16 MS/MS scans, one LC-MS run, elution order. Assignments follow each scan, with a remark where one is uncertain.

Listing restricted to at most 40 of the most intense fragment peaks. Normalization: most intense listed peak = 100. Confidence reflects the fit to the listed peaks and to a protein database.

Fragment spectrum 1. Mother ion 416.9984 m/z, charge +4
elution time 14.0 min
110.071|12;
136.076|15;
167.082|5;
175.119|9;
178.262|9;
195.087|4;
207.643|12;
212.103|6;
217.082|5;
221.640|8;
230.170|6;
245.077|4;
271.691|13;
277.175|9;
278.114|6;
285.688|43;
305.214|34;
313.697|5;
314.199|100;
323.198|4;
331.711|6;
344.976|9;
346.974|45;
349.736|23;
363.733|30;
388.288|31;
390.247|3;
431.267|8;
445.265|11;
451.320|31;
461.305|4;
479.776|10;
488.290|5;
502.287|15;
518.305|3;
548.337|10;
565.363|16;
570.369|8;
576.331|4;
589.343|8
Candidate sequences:
- [TMTpro]-KHGVYNPNK[TMTpro] (confidence 75%)
- K[TMTpro]HGVYNPNK[TMTpro] (confidence 15%)
Protein's organism: Mus musculus | Precursor neutral mass: 1663.964 Da
Fragment ions (first sequence): 110.071 = immonium H | 136.076 = immonium Y | 195.087 = int. HG | 212.103 = int. NP | 277.175 = b(2)-NH3^2 | 278.114 = int. YN | 285.688 = b(2)^2 | 305.214 = whole tag | 314.199 = b(3)^2 | 323.198 = y(3)-NH3^2 | 331.711 = y(3)^2 | 363.733 = b(4)^2 | 445.265 = b(5)^2 | 451.320 = y(1) | 502.287 = b(6)^2 | 548.337 = y(2)-NH3 | 565.363 = y(2) | 570.369 = b(2)

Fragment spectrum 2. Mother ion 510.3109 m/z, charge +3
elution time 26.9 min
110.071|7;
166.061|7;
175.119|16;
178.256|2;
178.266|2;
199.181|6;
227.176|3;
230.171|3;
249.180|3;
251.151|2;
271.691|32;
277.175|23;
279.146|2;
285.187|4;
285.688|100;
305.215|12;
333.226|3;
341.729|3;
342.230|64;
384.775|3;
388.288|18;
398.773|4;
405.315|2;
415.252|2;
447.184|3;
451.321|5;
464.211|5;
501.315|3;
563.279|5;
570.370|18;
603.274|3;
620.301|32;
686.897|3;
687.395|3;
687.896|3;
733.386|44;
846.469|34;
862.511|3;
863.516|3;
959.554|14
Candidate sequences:
- K[TMTpro]HLIIGVSSDR (confidence 50%)
- [TMTpro]-KHLIIGVSSDR (confidence 45%)
Protein's organism: Mus musculus | Precursor neutral mass: 1527.911 Da
Fragment ions (first sequence): 110.071 = immonium H | 175.119 = y(1) | 199.181 = int. LI-CO | 227.176 = int. LI | 251.151 = int. HL | 277.175 = b(2)-NH3^2 | 285.688 = b(2)^2 | 305.215 = whole tag | 333.226 = b(3)-H2O^2 | 342.230 = b(3)^2 | 398.773 = b(4)^2 | 405.315 = a(1) | 447.184 = y(4)-NH3 | 464.211 = y(4) | 563.279 = y(5) | 570.370 = b(2) | 603.274 = y(6)-NH3 | 620.301 = y(6) | 733.386 = y(7) | 846.469 = y(8) | 959.554 = y(9)

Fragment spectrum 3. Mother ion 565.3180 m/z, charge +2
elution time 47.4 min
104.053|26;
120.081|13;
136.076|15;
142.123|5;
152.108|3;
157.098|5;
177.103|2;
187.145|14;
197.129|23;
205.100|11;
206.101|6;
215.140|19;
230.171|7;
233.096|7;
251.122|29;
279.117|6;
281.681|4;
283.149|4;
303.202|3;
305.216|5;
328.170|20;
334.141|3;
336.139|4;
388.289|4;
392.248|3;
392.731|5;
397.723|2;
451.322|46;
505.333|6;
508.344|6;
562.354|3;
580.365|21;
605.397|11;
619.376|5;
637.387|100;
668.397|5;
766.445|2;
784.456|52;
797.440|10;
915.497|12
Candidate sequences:
- LTGFMEK[TMTpro] (confidence 90%)
Precursor mass error: +3.6 ppm | Intensity explained: 35% | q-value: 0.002 | Protein's organism: Mus musculus | Precursor neutral mass: 1128.621 Da | Order not fixed by the main ion series: L1-T2, G3-M5
Fragment ions: 104.053 = immonium M | 120.081 = immonium F | 187.145 = a(2) | 197.129 = b(2)-H2O | 215.140 = b(2) | 305.216 = whole tag | 336.139 = int. GFM | 451.322 = y(1) | 562.354 = y(2)-H2O | 580.365 = y(2) | 915.497 = y(5)

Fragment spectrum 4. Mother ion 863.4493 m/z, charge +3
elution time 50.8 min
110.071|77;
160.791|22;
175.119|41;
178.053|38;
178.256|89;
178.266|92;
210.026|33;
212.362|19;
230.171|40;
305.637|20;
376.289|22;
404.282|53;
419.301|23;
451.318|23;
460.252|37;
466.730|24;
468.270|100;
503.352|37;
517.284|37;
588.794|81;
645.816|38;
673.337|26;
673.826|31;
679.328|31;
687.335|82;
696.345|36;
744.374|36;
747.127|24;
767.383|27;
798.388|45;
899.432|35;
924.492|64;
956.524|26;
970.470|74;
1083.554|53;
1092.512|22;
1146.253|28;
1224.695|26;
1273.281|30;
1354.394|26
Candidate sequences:
- [TMTpro]-VVC[Carbamidomethyl]FNHDNTLLATGGTDGHVR picked at isotope +1 (confidence 90%)
Intensity explained: 54% | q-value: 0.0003 | Protein's organism: Mus musculus | Precursor neutral mass: 2587.326 Da (M+1 peak) | Order not fixed by the main ion series: C3-N5, H6-D7, G14-D17, G18-V20
Fragment ions: 110.071 = immonium H | 175.119 = y(1) | 376.289 = a(1) | 404.282 = b(1) | 468.270 = y(4) | 503.352 = b(2) | 588.794 = b(7)^2 | 645.816 = b(8)^2 | 687.335 = b(9)-H2O^2 | 696.345 = b(9)^2 | 744.374 = b(10)-NH3^2 | 798.388 = y(8) | 899.432 = y(9) | 924.492 = b(5) | 970.470 = y(10) | 1083.554 = y(11) | 1092.512 = y(20)^2

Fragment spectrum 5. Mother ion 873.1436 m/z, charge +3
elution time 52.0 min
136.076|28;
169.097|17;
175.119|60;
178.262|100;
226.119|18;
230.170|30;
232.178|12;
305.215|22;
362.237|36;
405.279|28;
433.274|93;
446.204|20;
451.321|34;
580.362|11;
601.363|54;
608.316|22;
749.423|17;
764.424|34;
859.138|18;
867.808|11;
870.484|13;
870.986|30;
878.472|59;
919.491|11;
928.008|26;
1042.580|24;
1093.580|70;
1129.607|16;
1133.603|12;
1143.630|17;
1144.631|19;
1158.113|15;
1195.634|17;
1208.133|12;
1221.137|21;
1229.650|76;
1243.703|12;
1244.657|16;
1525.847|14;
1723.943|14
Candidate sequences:
- [TMTpro]-GAPAYNPTGPQVTPLAR[Methyl]GTFQR (confidence 40%)
- another sequence or form (confidence 60%)
Precursor neutral mass: 2616.409 Da
Fragment ions: 136.076 = immonium Y | 169.097 = int. AP | 175.119 = y(1) | 226.119 = int. PQ | 305.215 = whole tag | 362.237 = b(1) | 405.279 = a(2) | 433.274 = b(2) | 446.204 = int. PAYN | 601.363 = b(4) | 608.316 = y(5) | 764.424 = b(5) | 870.484 = y(16)^2 | 878.472 = b(6) | 1042.580 = y(9)-NH3 | 1133.603 = b(9) | 1143.630 = y(10)-NH3 | 1144.631 = y(10)-NH3 iso1

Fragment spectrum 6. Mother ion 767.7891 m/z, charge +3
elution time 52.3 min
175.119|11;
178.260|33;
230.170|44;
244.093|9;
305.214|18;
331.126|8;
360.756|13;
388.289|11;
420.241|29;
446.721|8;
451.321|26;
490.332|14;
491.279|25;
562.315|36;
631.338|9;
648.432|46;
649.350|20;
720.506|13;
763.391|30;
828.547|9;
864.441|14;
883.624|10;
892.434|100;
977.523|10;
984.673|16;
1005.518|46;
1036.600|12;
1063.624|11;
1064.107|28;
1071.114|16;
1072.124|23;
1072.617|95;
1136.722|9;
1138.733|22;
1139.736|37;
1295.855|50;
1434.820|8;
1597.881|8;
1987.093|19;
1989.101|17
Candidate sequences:
- [TMTpro]-DAASNEIPTLTK[TMTpro]K[TMTpro] picked at isotope +1 (confidence 90%)
Intensity explained: 52% | Precursor neutral mass: 2300.345 Da (M+1 peak) | Order not fixed by the main ion series: P8-L10
Fragment ions: 244.093 = int. NE | 305.214 = whole tag | 331.126 = int. SNE | 420.241 = b(1) | 451.321 = y(1) | 491.279 = b(2) | 562.315 = b(3) | 631.338 = b(4)-H2O | 648.432 = y(6)^2 | 649.350 = b(4) | 763.391 = b(5) | 864.441 = a(6) | 883.624 = y(2) | 892.434 = b(6) | 977.523 = a(7) | 984.673 = y(3) | 1005.518 = b(7) | 1295.855 = y(6)

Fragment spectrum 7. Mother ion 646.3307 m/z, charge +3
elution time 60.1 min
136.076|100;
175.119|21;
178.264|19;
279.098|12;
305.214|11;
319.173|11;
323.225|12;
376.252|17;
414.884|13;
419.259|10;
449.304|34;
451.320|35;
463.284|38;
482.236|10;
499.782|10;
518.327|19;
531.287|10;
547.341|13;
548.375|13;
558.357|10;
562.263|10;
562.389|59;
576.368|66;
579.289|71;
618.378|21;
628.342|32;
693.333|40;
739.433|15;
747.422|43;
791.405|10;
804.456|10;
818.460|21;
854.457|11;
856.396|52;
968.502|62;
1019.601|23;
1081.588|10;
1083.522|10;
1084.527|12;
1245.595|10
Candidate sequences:
- [TMTpro]-ASLYDGGLYNPYGSR (confidence 99%)
Precursor mass error: +2.7 ppm | Intensity explained: 60% | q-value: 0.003 | Protein's organism: Mus musculus | Precursor neutral mass: 1935.970 Da | Order not fixed by the main ion series: G13-S14
Fragment ions: 136.076 = immonium Y | 175.119 = y(1) | 279.098 = int. YD | 305.214 = whole tag | 319.173 = y(3) | 376.252 = b(1) | 463.284 = b(2) | 482.236 = y(4) | 548.375 = a(3) | 558.357 = b(3)-H2O | 562.263 = y(5)-NH3 | 576.368 = b(3) | 579.289 = y(5) | 693.333 = y(6) | 739.433 = b(4) | 854.457 = b(5) | 856.396 = y(7) | 968.502 = b(7) | 1081.588 = b(8) | 1083.522 = y(10) | 1084.527 = y(10) iso1

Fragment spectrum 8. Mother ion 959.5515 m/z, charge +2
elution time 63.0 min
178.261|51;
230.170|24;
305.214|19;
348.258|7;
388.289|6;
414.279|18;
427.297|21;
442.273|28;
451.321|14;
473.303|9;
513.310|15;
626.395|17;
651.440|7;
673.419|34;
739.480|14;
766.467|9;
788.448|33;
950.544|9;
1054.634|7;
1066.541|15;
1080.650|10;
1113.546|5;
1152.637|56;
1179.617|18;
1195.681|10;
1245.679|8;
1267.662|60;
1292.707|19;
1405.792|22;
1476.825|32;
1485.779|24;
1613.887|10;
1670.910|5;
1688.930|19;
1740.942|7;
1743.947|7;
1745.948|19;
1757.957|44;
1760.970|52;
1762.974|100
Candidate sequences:
- [TMTpro]-HALIIYDDLSK[TMTpro], carrying a sodium ion in place of a proton (+21.982 Da) at an undetermined site (confidence 90%)
Precursor neutral mass: 1917.088 Da
Fragment ions: 305.214 = whole tag | 414.279 = a(1) | 442.273 = b(1) | 451.321 = y(1) | 513.310 = b(2) | 626.395 = b(3) | 651.440 = y(3) | 739.480 = b(4) | 766.467 = y(4) | 950.544 = precursor-H2O^2 | 1066.541 = y(6) | 1152.637 = b(7) | 1179.617 = y(7) | 1267.662 = b(8) | 1292.707 = y(8) | 1405.792 = y(9) | 1476.825 = y(10)

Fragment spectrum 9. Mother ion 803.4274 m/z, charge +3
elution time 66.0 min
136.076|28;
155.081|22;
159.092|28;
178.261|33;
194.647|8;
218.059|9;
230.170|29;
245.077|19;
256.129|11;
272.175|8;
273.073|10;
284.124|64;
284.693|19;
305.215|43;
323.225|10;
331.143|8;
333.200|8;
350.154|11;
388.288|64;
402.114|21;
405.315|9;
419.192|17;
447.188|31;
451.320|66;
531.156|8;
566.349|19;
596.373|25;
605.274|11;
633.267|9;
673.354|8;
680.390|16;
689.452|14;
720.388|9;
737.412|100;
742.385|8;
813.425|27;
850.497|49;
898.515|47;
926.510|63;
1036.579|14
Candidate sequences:
- K[TMTpro]YC[Carbamidomethyl]GLPGEYWLGNDK[TMTpro] (confidence 95%)
Precursor mass error: +4.7 ppm | Intensity explained: 68% | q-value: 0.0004 | Protein's organism: Mus musculus | Precursor neutral mass: 2407.260 Da | Order not fixed by the main ion series: K1-Y2, C3-G4, P6-Y9
Fragment ions: 136.076 = immonium Y | 155.081 = int. PG | 159.092 = immonium W | 218.059 = int. C[Carbamidomethyl]G | 284.124 = int. PGE | 305.215 = whole tag | 331.143 = int. C[Carbamidomethyl]GL | 405.315 = a(1) | 447.188 = int. PGEY | 451.320 = y(1) | 566.349 = y(2) | 596.373 = b(2) | 633.267 = int. PGEYW | 680.390 = y(3) | 720.388 = y(4)-NH3 | 737.412 = y(4) | 813.425 = b(4) | 850.497 = y(5) | 898.515 = a(5) | 926.510 = b(5) | 1036.579 = y(6)

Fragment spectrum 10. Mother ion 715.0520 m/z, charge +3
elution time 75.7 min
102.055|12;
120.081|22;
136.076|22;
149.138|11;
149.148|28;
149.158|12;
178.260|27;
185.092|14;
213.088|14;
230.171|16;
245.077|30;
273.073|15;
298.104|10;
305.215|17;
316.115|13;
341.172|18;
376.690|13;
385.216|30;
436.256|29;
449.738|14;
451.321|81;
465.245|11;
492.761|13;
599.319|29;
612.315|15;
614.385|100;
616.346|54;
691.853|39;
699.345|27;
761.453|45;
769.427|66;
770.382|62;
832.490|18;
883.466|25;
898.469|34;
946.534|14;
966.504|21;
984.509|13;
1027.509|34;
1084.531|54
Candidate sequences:
- [TMTpro]-MYK[Acetyl]EEGLNAFYK[TMTpro] (confidence 90%)
Precursor mass error: +1.2 ppm | Intensity explained: 61% | Protein's organism: Mus musculus | Precursor neutral mass: 2142.134 Da | Order not fixed by the main ion series: none
Fragment ions: 102.055 = immonium E | 120.081 = immonium F | 136.076 = immonium Y | 298.104 = int. EEG-H2O | 305.215 = whole tag | 316.115 = int. EEG | 385.216 = b(3)^2 | 436.256 = b(1) | 449.738 = b(4)^2 | 451.321 = y(1) | 599.319 = b(2) | 614.385 = y(2) | 691.853 = b(9)^2 | 761.453 = y(3) | 769.427 = b(3) | 832.490 = y(4) | 898.469 = b(4) | 946.534 = y(5) | 1027.509 = b(5) | 1084.531 = b(6)

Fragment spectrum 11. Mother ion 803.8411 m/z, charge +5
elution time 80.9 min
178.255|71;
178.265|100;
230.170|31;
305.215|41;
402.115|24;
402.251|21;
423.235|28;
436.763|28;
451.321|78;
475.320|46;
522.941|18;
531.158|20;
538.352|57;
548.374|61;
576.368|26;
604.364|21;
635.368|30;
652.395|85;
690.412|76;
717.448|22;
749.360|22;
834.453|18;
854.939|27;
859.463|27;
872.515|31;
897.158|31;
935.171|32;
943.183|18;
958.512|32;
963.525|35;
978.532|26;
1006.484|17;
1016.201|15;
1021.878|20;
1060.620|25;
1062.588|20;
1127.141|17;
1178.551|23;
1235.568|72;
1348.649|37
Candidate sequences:
- [TMTpro]-GLEILTDM[Oxidation]SRPVQLSDRETLLNSATTSLNSK[TMTpro] picked at isotope +1 (confidence 50%)
- another sequence or form (confidence 50%)
Precursor neutral mass: 4014.169 Da (M+1 peak)
Fragment ions: 305.215 = whole tag | 451.321 = y(1) | 475.320 = b(2) | 538.352 = y(2) | 576.368 = a(3) | 604.364 = b(3) | 635.368 = y(3)-NH3 | 652.395 = y(3) | 717.448 = b(4)

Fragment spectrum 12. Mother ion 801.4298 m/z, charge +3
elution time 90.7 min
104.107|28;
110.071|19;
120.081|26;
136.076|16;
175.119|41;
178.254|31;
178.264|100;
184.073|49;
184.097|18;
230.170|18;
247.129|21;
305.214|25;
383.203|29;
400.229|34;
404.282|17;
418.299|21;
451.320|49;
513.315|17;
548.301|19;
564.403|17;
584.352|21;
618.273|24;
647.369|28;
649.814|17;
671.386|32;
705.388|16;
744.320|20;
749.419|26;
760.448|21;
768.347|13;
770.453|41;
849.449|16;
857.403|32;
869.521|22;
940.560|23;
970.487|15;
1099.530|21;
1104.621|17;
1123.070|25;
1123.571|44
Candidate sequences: no confident match
Precursor neutral mass: 2401.268 Da

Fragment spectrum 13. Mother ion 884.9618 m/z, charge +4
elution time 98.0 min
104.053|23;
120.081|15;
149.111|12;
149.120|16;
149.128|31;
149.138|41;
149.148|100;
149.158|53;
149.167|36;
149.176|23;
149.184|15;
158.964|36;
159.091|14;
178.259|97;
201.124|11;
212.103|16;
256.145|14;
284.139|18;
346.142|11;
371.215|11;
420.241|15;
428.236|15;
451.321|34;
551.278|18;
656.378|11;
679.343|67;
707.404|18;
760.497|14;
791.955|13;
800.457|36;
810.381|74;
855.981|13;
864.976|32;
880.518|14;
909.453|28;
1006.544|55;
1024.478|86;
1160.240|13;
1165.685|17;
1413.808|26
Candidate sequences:
- [TMTpro]-DMQMVDLQTGTPWESVTFTALGTDRK[TMTpro] picked at isotope +1 (confidence 98%)
Intensity explained: 54% | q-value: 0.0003 | Protein's organism: Mus musculus | Precursor neutral mass: 3535.818 Da (M+1 peak) | Order not fixed by the main ion series: L7-T11, P12-W13, S15-V16, T17-F18, T19-L21, G22-R25
Fragment ions: 104.053 = immonium M | 120.081 = immonium F | 159.091 = immonium W | 201.124 = int. VT | 256.145 = int. PW-CO | 284.139 = int. PW | 346.142 = int. MVD | 420.241 = b(1) | 451.321 = y(1) | 551.278 = b(2) | 679.343 = b(3) | 707.404 = y(10)^2 | 800.457 = y(12)^2 | 810.381 = b(4) | 855.981 = y(13)-H2O^2 | 864.976 = y(13)^2 | 880.518 = y(5) | 909.453 = b(5) | 1006.544 = y(15)^2 | 1024.478 = b(6) | 1165.685 = y(8) | 1413.808 = y(10)

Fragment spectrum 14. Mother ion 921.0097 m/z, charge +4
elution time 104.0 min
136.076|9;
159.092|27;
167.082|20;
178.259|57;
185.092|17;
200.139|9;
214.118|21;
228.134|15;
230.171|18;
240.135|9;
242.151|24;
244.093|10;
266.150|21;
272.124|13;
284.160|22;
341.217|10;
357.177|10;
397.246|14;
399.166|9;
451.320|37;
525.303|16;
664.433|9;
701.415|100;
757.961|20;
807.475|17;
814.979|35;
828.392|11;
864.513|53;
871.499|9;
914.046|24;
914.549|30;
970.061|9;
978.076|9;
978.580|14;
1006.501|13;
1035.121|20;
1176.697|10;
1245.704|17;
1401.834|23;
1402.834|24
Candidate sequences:
- ETWTTNINEIQPSVLQVVNLPIVERPVC[Carbamidomethyl]K[TMTpro] (confidence 90%)
Precursor mass error: +4.5 ppm | Intensity explained: 77% | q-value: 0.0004 | Protein's organism: Mus musculus | Precursor neutral mass: 3680.010 Da | Order not fixed by the main ion series: E1-L15, P21-R25, P26-C28
Fragment ions: 159.092 = immonium W | 167.082 = int. PS-H2O | 185.092 = int. PS | 200.139 = int. NI-CO | 214.118 = int. VN | 228.134 = int. NI | 242.151 = int. IQ | 244.093 = int. NE | 266.150 = int. PSV-H2O | 284.160 = int. PSV | 341.217 = int. VLQ | 357.177 = int. INE | 397.246 = int. PSVL | 399.166 = b(3)-H2O | 451.320 = y(1) | 525.303 = int. PSVLQ | 701.415 = y(9)^2 | 757.961 = y(10)^2 | 807.475 = y(4) | 814.979 = y(11)^2 | 828.392 = b(7)-H2O | 864.513 = y(12)^2 | 914.046 = y(13)^2 | 914.549 = y(13)^2 iso1 | 978.076 = y(14)^2 | 978.580 = y(14)^2 iso1 | 1401.834 = y(9) | 1402.834 = y(9) iso1

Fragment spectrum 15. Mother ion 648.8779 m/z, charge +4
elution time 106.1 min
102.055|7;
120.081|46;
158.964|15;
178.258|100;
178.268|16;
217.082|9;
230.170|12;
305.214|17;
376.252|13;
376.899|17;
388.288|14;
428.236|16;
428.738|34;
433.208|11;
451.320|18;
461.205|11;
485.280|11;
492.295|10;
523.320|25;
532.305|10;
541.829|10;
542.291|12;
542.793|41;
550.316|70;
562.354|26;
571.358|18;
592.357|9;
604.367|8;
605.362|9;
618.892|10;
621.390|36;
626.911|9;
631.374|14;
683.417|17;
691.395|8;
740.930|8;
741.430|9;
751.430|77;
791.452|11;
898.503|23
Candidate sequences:
- [TMTpro]-AFVEFLTDEIK[TMTpro]EE[Dehydrated]K[TMTpro] (confidence 60%)
- [TMTpro]-AFVEFLTDEIK[TMTpro]E[Dehydrated]EK[TMTpro] (confidence 15%)
- [TMTpro]-AFVEFLTDE[Dehydrated]IK[TMTpro]EEK[TMTpro] (confidence 5%)
- another sequence or form (confidence 20%)
Protein's organism: Mus musculus | Precursor neutral mass: 2591.482 Da
Fragment ions (first sequence): 102.055 = immonium E | 120.081 = immonium F | 305.214 = whole tag | 376.252 = b(1) | 451.320 = y(1) | 523.320 = b(2) | 562.354 = y(2) | 618.892 = y(5)^2 | 683.417 = y(6)^2 | 691.395 = y(3) | 740.930 = y(7)^2 | 741.430 = y(7)^2 iso1 | 751.430 = b(4) | 791.452 = y(8)^2 | 898.503 = b(5)

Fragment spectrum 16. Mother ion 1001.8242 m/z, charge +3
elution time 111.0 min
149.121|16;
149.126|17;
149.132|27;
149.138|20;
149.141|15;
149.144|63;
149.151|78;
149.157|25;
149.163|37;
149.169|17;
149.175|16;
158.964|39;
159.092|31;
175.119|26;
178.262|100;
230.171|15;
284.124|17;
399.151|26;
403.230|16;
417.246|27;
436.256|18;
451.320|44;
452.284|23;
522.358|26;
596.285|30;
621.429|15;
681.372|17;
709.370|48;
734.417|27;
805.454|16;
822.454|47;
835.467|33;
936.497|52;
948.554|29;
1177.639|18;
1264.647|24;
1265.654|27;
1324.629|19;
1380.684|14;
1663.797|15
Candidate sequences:
- [TMTpro]-MC[Carbamidomethyl]LLNWSDP[Oxidation]ADDGGSDITGFIIER picked at isotope +1 (confidence 65%)
- [TMTpro]-MC[Carbamidomethyl]LLNW[Oxidation]SDPADDGGSDITGFIIER picked at isotope +1 (confidence 15%)
- another sequence or form (confidence 20%)
Precursor neutral mass: 3002.451 Da (M+1 peak)
Fragment ions (first sequence): 159.092 = immonium W | 175.119 = y(1) | 417.246 = y(3) | 436.256 = b(1) | 596.285 = b(2) | 681.372 = a(3) | 709.370 = b(3) | 734.417 = y(6) | 822.454 = b(4) | 835.467 = y(7) | 936.497 = b(5) | 948.554 = y(8) | 1264.647 = y(12) | 1265.654 = y(12) iso1 | 1324.629 = b(8)

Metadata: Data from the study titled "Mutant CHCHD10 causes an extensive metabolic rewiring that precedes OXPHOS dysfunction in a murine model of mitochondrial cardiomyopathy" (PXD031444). The sample is from Mus musculus. The sample: material: heart. Digestion enzyme: trypsin. Instrument: Orbitrap Fusion Lumos; fragmentation: HCD.